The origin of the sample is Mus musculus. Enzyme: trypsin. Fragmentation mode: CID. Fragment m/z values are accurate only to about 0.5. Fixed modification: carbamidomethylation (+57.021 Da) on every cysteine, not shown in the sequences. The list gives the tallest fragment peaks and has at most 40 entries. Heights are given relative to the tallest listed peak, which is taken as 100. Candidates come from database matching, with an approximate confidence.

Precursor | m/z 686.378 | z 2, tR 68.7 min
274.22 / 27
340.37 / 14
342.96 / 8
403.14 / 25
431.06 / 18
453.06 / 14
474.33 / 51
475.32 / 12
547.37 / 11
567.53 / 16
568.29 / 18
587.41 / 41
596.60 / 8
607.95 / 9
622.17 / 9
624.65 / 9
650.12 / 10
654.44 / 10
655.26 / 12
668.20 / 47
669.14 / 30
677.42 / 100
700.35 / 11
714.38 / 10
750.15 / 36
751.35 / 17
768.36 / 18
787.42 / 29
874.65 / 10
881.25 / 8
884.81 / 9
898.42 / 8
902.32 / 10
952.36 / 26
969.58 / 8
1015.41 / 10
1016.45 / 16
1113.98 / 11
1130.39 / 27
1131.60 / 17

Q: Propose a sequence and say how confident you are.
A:
#1 QLDLDSILAEVR, probability 99%

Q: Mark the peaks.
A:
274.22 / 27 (y2)
340.37 / 14 (unassigned)
342.96 / 8 (unassigned)
403.14 / 25 (y3)
431.06 / 18 (unassigned)
453.06 / 14 (b4-NH3)
474.33 / 51 (y4)
475.32 / 12 (y4 M+1)
547.37 / 11 (unassigned)
567.53 / 16 (unassigned)
568.29 / 18 (b5-NH3)
587.41 / 41 (y5)
596.60 / 8 (unassigned)
607.95 / 9 (unassigned)
622.17 / 9 (unassigned)
624.65 / 9 (unassigned)
650.12 / 10 (unassigned)
654.44 / 10 (unassigned)
655.26 / 12 (b6-NH3)
668.20 / 47 (unassigned)
669.14 / 30 (unassigned)
677.42 / 100 (prec-H2O++)
700.35 / 11 (y6)
714.38 / 10 (unassigned)
750.15 / 36 (unassigned)
751.35 / 17 (unassigned)
768.36 / 18 (b7-NH3)
787.42 / 29 (y7)
874.65 / 10 (unassigned)
881.25 / 8 (b8-NH3)
884.81 / 9 (unassigned)
898.42 / 8 (b8)
902.32 / 10 (y8)
952.36 / 26 (b9-NH3)
969.58 / 8 (b9)
1015.41 / 10 (y9)
1016.45 / 16 (unassigned)
1113.98 / 11 (unassigned)
1130.39 / 27 (y10)
1131.60 / 17 (unassigned)

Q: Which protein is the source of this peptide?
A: Keratin, type II cytoskeletal 72 (Krt72, Q6IME9), residues 298 to 309.